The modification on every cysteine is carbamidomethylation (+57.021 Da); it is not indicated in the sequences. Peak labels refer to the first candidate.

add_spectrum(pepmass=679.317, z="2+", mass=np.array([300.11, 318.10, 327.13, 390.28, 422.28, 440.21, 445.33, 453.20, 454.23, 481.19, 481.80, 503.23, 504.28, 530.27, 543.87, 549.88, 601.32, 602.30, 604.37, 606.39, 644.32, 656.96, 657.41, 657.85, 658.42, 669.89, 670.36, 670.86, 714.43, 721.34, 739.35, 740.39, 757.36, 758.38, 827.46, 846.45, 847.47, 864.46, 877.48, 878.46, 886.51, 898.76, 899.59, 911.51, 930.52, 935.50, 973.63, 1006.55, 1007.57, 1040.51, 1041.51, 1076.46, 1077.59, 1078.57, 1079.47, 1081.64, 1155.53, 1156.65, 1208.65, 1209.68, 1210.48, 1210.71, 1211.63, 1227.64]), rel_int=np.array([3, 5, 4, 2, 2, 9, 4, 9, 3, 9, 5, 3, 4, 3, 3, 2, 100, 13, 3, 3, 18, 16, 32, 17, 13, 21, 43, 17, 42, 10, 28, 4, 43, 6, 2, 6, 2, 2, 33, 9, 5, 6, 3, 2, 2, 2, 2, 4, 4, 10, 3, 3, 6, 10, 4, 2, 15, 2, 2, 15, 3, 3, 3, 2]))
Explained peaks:
y(4) 504.28
y(5) 601.32
y(6) 714.43
y(7) 877.48
y(8) 1040.51
y(9) 1155.53
b(3) 318.10
b(4) 481.19
b(5) 644.32
b(6) 757.36
b(3)-H2O 300.11
b(6)-H2O 739.35
a(4) 453.20
p-H2O 2+ 670.36
y(5) iso1 602.30
b(6)-H2O iso1 740.39
b(6) iso1 758.38
y(7) iso1 878.46
y(8) iso1 1041.51
y(9) iso1 1156.65
Peptide: TTDYYLPEAER
Probability correct: 0.99
Matched intensity: 60%; Backbone bonds with an ion: 6 of 10; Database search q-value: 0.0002; Protein match: dTDP-4-dehydrorhamnose 3,5-epimerase (BAE27_07955, A0A1E7YSS7); Protein positions: 132-142; Order not fixed by the main ion series: E8-R11

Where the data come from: This one is from Acidithiobacillus caldus. Sample details: material: planktonic cells. The enzyme used for digestion was trypsin. Spectra were acquired on LTQ Orbitrap Elite. Fragments were measured at unit resolution, so match them within 0.5 m/z.